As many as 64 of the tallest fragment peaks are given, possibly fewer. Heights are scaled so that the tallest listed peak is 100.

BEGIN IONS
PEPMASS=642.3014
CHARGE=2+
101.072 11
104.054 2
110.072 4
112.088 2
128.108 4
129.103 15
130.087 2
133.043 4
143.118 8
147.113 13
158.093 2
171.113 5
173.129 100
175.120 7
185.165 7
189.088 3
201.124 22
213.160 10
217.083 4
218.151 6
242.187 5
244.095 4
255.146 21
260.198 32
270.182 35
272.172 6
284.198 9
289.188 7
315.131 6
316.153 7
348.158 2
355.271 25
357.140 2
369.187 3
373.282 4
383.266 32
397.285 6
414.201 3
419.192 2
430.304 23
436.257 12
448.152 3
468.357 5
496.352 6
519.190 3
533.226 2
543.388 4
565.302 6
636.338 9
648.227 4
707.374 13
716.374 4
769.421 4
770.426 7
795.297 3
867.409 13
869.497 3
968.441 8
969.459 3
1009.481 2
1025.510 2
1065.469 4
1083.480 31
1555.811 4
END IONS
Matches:
1. TVDTC[Carbamidomethyl]AAEFAAK (0.99)
Mods: carbamidomethylation on C5 | Chemical formula: C54H86N14O20S | Calculated monoisotopic mass: 1282.5864 Da | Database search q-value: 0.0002 | From protein: Carbamoyl phosphate synthase large chain (carB, A0ABY3ZFN0) | Organism: Streptomyces rimosus
Peak labels: 173.129: a2, 1083.480: y10, 201.124: b2, 129.103: y1-H2O, 867.409: y8, 707.374: y7, 147.113: y1, 436.257: y4, 636.338: y6, 289.188: y3, 316.153: b3, 565.302: y5, 218.151: y2, 217.083: int. DT, 1065.469: y10-H2O, 133.043: Imm-C(cam), 189.088: int. DT-CO, 448.152: int. DTC[Carbamidomethyl]A, 130.087: y1-NH3, 419.192: int. AAEF, 348.158: int. AEF

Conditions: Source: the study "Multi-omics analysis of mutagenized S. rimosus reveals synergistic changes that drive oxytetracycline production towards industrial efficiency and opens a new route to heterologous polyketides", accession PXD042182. The biological material was derived from Streptomyces rimosus subsp. rimosus. Sample details: material: cells. Peptides were generated by digestion with trypsin. Measurements were performed with Q Exactive HF as the instrument. Fragment m/z values are singly charged equivalents where a charge could be assigned, and as recorded otherwise.